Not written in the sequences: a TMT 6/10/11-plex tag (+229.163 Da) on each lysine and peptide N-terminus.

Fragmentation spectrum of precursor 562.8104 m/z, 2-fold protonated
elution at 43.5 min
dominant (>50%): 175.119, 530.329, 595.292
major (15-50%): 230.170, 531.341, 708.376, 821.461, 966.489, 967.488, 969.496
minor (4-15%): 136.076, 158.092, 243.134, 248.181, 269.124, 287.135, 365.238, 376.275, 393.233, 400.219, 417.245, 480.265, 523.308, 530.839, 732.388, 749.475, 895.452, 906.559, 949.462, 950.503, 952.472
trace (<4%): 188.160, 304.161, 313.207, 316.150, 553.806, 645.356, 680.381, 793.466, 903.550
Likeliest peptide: YSDILER (prob. 0.99)
Mods: only the fixed ones
Formula: C47[13C]4H82N11[15N]O16
Theoretical neutral mass: 1123.6076 Da
From protein: dual-specificity kinase (Doa, Q86B72)
Protein positions: 285-291
Measured neutral mass: 1123.606 Da
Stretches of unproven order: none
Fragment matches: 175.119: y1 | 304.161: y2 | 417.245: y3 | 530.329: y4 | 645.356: y5 | 732.388: y6 | 393.233: b1 | 480.265: b2 | 595.292: b3 | 708.376: b4 | 821.461: b5 | 950.503: b6 | 158.092: y1-17 | 287.135: y2-17 | 400.219: y3-17 | 365.238: a1 | 680.381: a4 | 793.466: a5 | 553.806: parent-18^2+ | 243.134: int LE | 316.150: int SDI | 136.076: imm(Y) | 230.170: whole tag

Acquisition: The sample was prepared from Drosophila melanogaster. The sample: run type: fraction series; strain: w1118; material: thorax (skeletal muscle), male; mixed conditions: age 1 week and 8 weeks; fraction: 11. Protein cleavage by trypsin. Instrument: Orbitrap Fusion, HCD.